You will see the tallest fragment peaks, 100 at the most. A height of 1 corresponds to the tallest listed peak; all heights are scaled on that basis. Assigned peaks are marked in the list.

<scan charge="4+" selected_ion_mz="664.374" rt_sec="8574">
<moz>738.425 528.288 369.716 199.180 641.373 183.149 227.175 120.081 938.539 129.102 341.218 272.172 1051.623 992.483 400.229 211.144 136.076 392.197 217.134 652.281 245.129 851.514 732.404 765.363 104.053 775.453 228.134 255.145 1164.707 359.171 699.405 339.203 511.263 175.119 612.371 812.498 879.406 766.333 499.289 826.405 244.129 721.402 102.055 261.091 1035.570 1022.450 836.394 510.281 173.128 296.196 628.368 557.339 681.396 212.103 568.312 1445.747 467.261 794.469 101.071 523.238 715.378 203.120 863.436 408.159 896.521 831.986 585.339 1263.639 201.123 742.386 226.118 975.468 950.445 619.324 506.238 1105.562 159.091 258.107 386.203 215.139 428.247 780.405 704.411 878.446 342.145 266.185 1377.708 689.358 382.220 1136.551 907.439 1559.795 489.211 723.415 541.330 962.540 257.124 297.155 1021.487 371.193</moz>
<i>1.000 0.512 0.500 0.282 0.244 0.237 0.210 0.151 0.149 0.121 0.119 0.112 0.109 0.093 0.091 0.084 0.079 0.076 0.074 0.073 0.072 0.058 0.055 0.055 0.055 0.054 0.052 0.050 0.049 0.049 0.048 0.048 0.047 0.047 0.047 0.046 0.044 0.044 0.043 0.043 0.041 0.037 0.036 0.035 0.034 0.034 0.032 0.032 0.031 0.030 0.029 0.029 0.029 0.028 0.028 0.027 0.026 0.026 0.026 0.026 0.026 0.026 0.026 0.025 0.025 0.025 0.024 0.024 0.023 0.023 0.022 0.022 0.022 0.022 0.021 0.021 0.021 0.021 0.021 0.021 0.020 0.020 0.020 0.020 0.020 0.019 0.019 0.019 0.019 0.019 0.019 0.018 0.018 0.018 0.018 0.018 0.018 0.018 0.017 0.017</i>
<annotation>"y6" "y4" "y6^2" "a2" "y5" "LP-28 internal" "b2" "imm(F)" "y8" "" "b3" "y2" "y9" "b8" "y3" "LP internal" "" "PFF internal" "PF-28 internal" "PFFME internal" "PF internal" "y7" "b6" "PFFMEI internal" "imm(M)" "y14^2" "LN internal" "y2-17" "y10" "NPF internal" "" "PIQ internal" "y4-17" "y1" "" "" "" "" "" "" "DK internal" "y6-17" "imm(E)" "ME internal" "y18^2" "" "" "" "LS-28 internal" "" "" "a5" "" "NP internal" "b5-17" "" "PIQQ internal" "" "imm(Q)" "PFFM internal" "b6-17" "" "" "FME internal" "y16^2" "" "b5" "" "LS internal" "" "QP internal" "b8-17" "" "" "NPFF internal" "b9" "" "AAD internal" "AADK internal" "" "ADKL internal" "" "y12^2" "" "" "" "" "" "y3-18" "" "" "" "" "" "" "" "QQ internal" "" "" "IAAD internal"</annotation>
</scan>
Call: ILNPFFMEIAADKLLSLPIQQPR, 0.99
Modified residues: none | Formula: C124H200N30O32S | Theoretical neutral mass: 2653.4666 Da | Share of listed intensity explained: 82% | Cleavages seen: 18 of 22 | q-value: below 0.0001 | Protein match: CMP-N-acetylneuraminate-beta-galactosamide-alpha-2,3-sialyltransferase 4 (St3gal4, Q91Y74) | Residues: 231-253 | Species: Mus musculus | Measured neutral mass: 2653.467 Da | Order taken from the database: P4-F5, D12-K13

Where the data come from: Organism: Mus musculus. Experimental condition: genotype: wild type; material: intestine; extract: integral membrane fraction (carbonate-extracted); time: adult. Cleavage enzyme: trypsin.